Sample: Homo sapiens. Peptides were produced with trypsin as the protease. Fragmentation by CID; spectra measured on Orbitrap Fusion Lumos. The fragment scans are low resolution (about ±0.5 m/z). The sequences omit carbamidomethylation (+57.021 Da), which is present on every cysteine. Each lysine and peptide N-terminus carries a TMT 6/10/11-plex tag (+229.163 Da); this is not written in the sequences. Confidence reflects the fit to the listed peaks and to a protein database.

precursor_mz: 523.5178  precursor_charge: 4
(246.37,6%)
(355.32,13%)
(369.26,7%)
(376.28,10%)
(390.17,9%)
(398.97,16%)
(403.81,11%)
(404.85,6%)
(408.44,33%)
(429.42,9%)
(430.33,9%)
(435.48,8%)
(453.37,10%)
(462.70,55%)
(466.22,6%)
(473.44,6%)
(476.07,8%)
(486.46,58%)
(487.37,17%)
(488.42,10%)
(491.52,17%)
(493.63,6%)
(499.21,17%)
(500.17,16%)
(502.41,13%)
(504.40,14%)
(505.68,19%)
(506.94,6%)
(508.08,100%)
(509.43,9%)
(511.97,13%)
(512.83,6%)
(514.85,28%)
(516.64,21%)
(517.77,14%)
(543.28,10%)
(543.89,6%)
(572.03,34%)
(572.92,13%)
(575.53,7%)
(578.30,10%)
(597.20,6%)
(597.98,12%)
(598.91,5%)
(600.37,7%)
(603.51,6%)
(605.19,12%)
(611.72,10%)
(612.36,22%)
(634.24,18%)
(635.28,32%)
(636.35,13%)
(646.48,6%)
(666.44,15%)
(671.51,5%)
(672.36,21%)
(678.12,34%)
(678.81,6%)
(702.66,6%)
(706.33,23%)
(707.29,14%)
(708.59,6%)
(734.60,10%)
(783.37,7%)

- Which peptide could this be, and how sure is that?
  CHPLANYHYAGSDK (99%)

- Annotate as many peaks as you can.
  [(376.28, "y1"), (578.30, "y3"), (635.28, "y4"), (706.33, "y5"), (678.12, "y10++"), (734.60, "y11++"), (390.17, "b1"), (369.26, "b4++"), (543.28, "b7++"), (611.72, "b8++"), (408.44, "b8+++"), (462.70, "b9+++"), (486.46, "b10+++"), (499.21, "a2"), (636.35, "y4 M+1")]

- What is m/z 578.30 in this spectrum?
  The signal at m/z 578.30 is annotated y3: the last 3 residues (SDK), charge 1+.

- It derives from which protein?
  Transcriptional-regulating factor 1 (TRERF1, Q96PN7), residues 876 to 889.

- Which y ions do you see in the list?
  y1, y3, y4, y5, y10 and y11.

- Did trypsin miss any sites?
  No missed sites.